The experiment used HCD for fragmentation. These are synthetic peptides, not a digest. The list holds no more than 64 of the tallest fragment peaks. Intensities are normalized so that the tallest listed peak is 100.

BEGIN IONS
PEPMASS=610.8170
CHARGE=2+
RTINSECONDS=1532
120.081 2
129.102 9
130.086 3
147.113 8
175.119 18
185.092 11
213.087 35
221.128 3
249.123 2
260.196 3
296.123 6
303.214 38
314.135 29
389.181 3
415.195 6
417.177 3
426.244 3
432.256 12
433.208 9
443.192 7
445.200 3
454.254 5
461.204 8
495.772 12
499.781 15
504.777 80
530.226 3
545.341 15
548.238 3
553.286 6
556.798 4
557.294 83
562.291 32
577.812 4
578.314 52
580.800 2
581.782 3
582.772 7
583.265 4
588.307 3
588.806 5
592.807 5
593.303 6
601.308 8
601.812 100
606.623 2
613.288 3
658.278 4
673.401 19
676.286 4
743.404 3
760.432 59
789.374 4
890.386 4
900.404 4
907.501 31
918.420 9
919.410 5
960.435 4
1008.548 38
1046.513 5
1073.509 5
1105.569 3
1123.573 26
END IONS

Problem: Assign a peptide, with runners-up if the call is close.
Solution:
1) PDTFSQLEKR: secure

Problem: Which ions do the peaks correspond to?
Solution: y(1) at 175.12; y(2) at 303.21; y(3) at 432.26; y(4) at 545.34; y(5) at 673.40; y(6) at 760.43; y(7) at 907.50; y(7)^2 at 454.25; y(8) at 1008.55; y(8)^2 at 504.78; y(9) at 1123.57; y(9)^2 at 562.29; b(2) at 213.09; b(3) at 314.14; b(4) at 461.20; b(5) at 548.24; b(7) at 789.37; b(8) at 918.42; b(9) at 1046.51; y(6)-NH3 at 743.40; y(8)-H2O^2 at 495.77; y(9)-H2O at 1105.57; y(9)-H2O^2 at 553.29; b(3)-H2O at 296.12; b(4)-H2O at 443.19; b(5)-H2O at 530.23; b(6)-H2O at 658.28; b(8)-H2O at 900.40; a(2) at 185.09; a(4) at 433.21; p-H2O^2 at 601.81; internal-TF-CO at 221.13; internal-TF at 249.12; imm. F at 120.08

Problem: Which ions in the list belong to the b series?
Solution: b2, b3, b4, b5, b7, b8 and b9.

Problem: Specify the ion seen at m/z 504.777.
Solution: m/z 504.777 = y(8)^2; the last 8 residues (TFSQLEKR), charge 2+.

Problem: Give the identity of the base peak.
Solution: m/z 601.812 represents p-H2O^2, namely the whole peptide after loss of water.

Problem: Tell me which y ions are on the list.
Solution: y1, y2, y3, y4, y5, y6, y7, y8 and y9.